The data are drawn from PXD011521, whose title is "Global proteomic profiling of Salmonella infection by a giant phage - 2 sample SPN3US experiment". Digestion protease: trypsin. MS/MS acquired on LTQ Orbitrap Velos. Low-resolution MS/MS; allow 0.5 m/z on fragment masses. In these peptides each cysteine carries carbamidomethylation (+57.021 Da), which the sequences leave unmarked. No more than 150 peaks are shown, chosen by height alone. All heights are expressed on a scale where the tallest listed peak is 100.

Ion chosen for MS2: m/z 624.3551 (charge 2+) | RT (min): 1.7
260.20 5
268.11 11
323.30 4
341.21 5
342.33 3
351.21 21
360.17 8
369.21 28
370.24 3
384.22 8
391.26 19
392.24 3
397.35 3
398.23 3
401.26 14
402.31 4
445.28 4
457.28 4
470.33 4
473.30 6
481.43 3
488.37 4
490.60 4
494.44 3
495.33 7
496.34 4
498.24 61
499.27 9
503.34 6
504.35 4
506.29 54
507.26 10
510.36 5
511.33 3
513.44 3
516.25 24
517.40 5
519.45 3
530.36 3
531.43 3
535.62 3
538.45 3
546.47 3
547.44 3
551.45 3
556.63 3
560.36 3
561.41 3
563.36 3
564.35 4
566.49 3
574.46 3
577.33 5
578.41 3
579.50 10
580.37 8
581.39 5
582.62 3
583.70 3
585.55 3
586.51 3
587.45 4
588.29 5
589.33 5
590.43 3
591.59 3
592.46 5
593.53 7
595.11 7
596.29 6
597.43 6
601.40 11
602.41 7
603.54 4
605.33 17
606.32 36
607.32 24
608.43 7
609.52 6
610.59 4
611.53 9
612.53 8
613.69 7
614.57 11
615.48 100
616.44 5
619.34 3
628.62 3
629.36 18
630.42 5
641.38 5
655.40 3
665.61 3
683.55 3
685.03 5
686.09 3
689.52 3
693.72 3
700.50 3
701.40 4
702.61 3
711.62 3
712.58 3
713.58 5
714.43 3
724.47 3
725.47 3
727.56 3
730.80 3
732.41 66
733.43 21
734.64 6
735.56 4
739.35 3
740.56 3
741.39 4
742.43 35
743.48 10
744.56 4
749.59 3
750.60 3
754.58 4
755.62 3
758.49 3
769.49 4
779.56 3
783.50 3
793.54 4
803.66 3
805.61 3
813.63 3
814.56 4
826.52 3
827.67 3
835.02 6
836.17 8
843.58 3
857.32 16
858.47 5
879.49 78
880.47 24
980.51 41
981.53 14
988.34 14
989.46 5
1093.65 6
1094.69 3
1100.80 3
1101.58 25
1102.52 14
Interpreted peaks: 260.20 (y2), 391.26 (y3), 506.29 (y4), 619.34 (y5), 732.41 (y6), 879.49 (y7), 980.51 (y8), 1093.65 (y9), 268.11 (b3), 369.21 (b4), 516.25 (b5), 629.36 (b6), 742.43 (b7), 857.32 (b8), 1101.58 (b10), 351.21 (b4-H2O), 498.24 (b5-H2O), 724.47 (b7-H2O), 341.21 (a4), 601.40 (a6 or y5-H2O), 615.48 (p-H2O²⁺), 370.24 (b4+i), 392.24 (y3+i), 499.27 (b5-H2O+i), 507.26 (y4+i), 517.40 (b5+i), 630.42 (b6+i), 733.43 (y6+i), 743.48 (b7+i), 858.47 (b8+i), 880.47 (y7+i), 981.53 (y8+i), 1094.69 (y9+i), 1102.52 (b10+i)
Best candidate: (+26)-AGLTFLIDMIK (confidence 90%)
PTMs: an acetaldehyde adduct on the N-terminus
Theoretical neutral mass: 1246.6995 Da
Mass error: -3.1 ppm
Explained intensity: 57%
Cleavages seen: 9 of 10
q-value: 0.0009